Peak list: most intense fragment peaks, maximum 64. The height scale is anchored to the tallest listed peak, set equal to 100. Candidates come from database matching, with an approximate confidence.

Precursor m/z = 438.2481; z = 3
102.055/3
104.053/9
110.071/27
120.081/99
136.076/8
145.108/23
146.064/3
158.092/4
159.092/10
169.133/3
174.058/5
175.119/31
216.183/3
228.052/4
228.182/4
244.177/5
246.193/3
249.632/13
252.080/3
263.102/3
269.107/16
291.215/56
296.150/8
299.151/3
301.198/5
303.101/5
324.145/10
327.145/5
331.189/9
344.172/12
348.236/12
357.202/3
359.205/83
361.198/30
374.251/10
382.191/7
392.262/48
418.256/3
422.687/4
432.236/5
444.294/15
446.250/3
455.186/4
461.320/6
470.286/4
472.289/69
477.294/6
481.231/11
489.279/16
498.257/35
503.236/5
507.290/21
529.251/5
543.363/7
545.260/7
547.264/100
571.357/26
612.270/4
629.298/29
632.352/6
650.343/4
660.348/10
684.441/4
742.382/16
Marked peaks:
359.205: b(2)
472.289: b(3)
498.257: y(3)
175.119: y(1)
361.198: y(2)
629.298: y(4)
110.071: imm(H)
571.357: b(4)
145.108: whole tag
742.382: y(5)
269.107: int. MH
444.294: a(3)
249.632: y(3)++
344.172: y(2)-NH3
481.231: y(3)-NH3
159.092: imm(W)
324.145: int. HW
104.053: imm(M)
296.150: int. HW-CO
543.363: a(4)
382.191: int. LMH
244.177: b(1)
455.186: int. MHW
684.441: b(5)
158.092: y(1)-NH3
612.270: y(4)-NH3
216.183: a(1)
Top candidate: [+144.1021]-VDLVLMHWR 0.99
Modifications: an iTRAQ 4-plex tag on the N-terminus
Molecular formula: C58[13C]3H97N16[15N]O13S
Calculated mass: 1311.7243 Da
Bonds covered: 8 of 8
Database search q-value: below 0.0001
Taxon: Mus musculus
Residues the ladder does not order: none

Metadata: The sample analysed here came from Mus musculus. Enzymatic digestion was performed using trypsin. The spectra were recorded on Q Exactive.